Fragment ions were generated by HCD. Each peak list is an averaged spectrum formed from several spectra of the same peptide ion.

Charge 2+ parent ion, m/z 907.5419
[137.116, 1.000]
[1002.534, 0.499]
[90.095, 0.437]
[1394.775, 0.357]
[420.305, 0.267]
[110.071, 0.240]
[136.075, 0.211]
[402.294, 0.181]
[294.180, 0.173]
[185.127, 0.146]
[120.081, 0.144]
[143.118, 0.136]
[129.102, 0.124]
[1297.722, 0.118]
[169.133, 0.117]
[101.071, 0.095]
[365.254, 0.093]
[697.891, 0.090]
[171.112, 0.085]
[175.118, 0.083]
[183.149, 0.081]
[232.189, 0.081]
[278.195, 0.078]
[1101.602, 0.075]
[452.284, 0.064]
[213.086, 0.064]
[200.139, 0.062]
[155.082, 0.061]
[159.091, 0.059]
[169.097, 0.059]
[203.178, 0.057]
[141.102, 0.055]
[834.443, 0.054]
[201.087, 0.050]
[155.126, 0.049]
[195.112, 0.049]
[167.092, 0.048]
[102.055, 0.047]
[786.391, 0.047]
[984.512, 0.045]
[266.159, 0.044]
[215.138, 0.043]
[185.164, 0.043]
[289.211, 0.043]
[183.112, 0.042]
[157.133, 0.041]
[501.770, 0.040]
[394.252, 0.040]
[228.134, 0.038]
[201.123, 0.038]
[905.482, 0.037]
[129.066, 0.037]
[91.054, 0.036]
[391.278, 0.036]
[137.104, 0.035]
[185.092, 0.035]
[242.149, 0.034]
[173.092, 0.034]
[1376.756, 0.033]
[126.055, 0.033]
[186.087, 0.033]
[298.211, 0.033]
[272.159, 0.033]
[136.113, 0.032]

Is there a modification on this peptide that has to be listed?
Yes. Modification(s): a heavy SILAC label on K3 and a heavy SILAC label on R18.

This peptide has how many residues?
Length: 18 residues.

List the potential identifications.
GIK(+8.01)LPPVVPAGPNNPLGR(+10.01)
Assignment confidence: very high, 99%

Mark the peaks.
185.127	y1
242.149	y2
452.284	y4
834.443	y8
905.482	y9
1002.534	y10
501.770	y10^2
1101.602	y11
1297.722	y13
1394.775	y14
697.891	y14^2
171.112	b2
420.305	b4
289.211	b3-18
402.294	b4-18
143.118	a2
294.180	int PPV

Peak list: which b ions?
b2 and b4.

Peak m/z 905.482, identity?
m/z 905.482, ion y9, the last 9 residues (AGPNNPLGR), charge 1+.

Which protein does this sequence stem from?
Probable L,D-transpeptidase YnhG (ynhG, P76193), residues 161 to 178.